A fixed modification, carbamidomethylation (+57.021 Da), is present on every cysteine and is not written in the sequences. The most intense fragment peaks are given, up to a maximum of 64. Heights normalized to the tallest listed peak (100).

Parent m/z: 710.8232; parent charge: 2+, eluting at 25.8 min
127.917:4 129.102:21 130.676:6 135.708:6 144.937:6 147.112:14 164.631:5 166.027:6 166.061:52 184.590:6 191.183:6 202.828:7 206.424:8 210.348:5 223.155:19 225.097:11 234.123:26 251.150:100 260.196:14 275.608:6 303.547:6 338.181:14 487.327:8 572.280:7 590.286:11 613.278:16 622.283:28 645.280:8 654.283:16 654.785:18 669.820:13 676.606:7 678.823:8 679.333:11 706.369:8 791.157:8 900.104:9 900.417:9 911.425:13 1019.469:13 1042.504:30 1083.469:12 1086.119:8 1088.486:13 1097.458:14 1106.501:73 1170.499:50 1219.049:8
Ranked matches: {"IHSGDEIM[+15.9949]M[+15.9949]DLK": 0.99}
Chemical formula: C58H97N15O22S2 | Calculated mass: 1419.6374 Da | Intensity explained: 57% | Backbone bonds with an ion: 6 of 11 | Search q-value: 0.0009 | From protein: ATPase AAA-2 domain protein (Fjoh_2583, A5FGR7) | Position in protein: 818-829 | Neutral mass: 1419.632 Da
Ion assignments: 129.102 -> y1-H2O; 147.112 -> y1; 223.155 -> a2; 251.150 -> b2; 260.196 -> y2; 338.181 -> b3; 622.283 -> y11-CH4SO++; 645.280 -> y11-H2O++; 654.283 -> y11++; 654.785 -> y11++ 13C; 678.823 -> precursor-CH4SO++; 911.425 -> y7; 1019.469 -> y9-CH4SO; 1083.469 -> y9; 1097.458 -> b10-CH4SO; 1106.501 -> y10-CH4SO; 1170.499 -> y10

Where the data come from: The sample was obtained from Flavobacterium johnsoniae UW101. The sample: strain: UW101; extract: SDS-PAGE gel bands, trypsin digest. The proteins were cleaved with trypsin. Acquired on Orbitrap Fusion Lumos.